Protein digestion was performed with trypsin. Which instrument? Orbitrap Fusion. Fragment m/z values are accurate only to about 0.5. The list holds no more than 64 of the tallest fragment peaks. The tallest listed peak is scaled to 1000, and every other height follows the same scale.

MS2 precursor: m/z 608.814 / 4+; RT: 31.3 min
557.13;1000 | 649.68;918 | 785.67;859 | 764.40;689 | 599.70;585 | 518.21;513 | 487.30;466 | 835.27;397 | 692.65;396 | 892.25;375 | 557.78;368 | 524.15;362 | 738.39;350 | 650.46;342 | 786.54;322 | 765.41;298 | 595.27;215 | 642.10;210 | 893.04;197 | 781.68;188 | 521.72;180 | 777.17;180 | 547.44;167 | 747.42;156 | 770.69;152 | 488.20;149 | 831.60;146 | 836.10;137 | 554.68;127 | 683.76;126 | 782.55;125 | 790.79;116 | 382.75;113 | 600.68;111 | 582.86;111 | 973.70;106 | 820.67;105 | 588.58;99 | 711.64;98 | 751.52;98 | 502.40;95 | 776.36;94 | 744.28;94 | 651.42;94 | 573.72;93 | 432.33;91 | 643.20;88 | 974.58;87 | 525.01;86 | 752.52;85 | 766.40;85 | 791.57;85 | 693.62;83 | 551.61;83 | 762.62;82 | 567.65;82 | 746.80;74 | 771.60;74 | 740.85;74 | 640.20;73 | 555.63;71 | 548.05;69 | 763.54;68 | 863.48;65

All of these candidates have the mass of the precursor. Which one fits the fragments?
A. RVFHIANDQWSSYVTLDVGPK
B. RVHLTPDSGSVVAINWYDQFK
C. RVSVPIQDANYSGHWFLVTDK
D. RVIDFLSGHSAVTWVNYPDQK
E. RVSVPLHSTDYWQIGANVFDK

Chosen: D (RVIDFLSGHSAVTWVNYPDQK). Matched b and y ions stand at 5 for A, 4 for B, 3 for C, 21 for D and 7 for E.

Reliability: 99%
Interpreted peaks: y4 = 487.30 | y4 M+1 = 488.20 | b14^3 = 524.15 | b10-H2O^2 = 548.05 | b10^2 or b15^3 = 557.13 | b12^2 = 642.10 | b17^3 = 649.68 | b13^2 = 692.65 | y6-NH3 = 747.42 | y6 = 764.40 | y6 M+1 = 765.41 | b14^2 = 785.67 | b7 = 831.60 | b15^2 = 835.27 | y7 = 863.48 | b16^2 = 892.25 | b17^2 = 973.70